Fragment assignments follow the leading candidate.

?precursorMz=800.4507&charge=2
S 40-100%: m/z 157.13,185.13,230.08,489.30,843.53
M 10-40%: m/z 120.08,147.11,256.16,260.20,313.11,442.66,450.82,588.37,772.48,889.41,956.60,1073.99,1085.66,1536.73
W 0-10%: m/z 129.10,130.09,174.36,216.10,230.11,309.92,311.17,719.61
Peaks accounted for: 147.11 -> y1 +K, 260.20 -> y2 +L, 489.30 -> y5 +SAA, 588.37 -> y6 +V, 772.48 -> y8 +AL, 843.53 -> y9 +A, 956.60 -> y10 +I, 1085.66 -> y11 +E, 185.13 -> b2 +AL, 129.10 -> y1-18, 130.09 -> y1-17, 157.13 -> a2, 230.08 -> internal ND, 230.11 -> internal SAA, 256.16 -> internal IAA
First choice: ALNDTEIAALVSAALK [99%]
Calculated mass: 1598.8879 Da
Mass error: -0.7 ppm
Matched intensity: 72%
Cleavages seen: 9 of 15
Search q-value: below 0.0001
Measured neutral mass: 1598.887 Da
Stretches of unproven order: A1-L2, N3-T5, A9-L10, S12-A14

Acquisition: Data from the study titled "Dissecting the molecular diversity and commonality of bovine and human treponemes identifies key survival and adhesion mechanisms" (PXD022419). Protein digestion was performed with trypsin. Instrument | Q Exactive.